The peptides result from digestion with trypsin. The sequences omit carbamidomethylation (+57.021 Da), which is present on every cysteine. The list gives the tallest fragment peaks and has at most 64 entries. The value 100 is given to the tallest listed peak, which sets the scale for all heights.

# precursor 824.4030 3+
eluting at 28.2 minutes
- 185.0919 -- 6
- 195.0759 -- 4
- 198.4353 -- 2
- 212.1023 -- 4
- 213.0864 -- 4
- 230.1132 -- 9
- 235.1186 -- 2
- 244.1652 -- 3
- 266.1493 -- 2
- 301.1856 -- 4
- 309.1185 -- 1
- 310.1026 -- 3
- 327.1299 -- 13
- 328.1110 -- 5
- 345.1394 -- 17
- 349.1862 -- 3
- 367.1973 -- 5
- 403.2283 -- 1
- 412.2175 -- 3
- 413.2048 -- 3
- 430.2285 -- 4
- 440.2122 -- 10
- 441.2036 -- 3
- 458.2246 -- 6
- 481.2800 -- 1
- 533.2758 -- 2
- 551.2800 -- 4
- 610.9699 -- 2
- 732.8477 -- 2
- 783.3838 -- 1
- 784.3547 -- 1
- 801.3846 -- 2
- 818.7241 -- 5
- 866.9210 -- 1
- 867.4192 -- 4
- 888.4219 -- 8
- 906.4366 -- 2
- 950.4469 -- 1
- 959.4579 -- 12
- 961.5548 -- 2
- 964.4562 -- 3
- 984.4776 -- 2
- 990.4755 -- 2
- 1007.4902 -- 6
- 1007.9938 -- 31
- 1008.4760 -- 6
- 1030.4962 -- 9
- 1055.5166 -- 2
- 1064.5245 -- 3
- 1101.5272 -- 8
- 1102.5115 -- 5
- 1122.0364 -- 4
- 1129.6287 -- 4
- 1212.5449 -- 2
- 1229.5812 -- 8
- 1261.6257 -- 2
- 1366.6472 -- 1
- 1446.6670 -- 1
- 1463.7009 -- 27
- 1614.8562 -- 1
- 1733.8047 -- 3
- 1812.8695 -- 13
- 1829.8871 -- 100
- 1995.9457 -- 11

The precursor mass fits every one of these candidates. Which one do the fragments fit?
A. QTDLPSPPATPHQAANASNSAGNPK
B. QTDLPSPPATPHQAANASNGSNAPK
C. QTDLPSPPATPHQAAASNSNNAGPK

Best fit: C
Matched b and y ions by option: 13 for A, 13 for B and 16 for C.

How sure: secure
Peaks accounted for: 1829.8871 is y19; 1463.7009 is y15; 345.1394 is b3; 1812.8695 is y19-NH3; 327.1299 is b3-H2O; 959.4579 is y10; 1995.9457 is y21-H2O; 440.2122 is b4-H2O; 230.1132 is b2; 1030.4962 is y11; 1229.5812 is y13; 888.4219 is y9; 1101.5272 is y12; 185.0919 is PS internal; 1007.4902 is y21++; 458.2246 is b4; 367.1973 is PPAT internal; 328.1110 is b3-NH3; 818.7241 is prec-NH3+++; 551.2800 is PSPPAT internal; 430.2285 is a4; 213.0864 is b2-NH3; 301.1856 is y3; 212.1023 is b2-H2O; 413.2048 is DLPS internal; 244.1652 is y2; 906.4366 is y19-H2O++; 266.1493 is PPA internal; 235.1186 is PH internal; 1055.5166 is y22-NH3++; 801.3846 is y8; 1446.6670 is y15-NH3; 784.3547 is y8-NH3; 950.4469 is y20-NH3++; 1366.6472 is y14; 866.9210 is y18++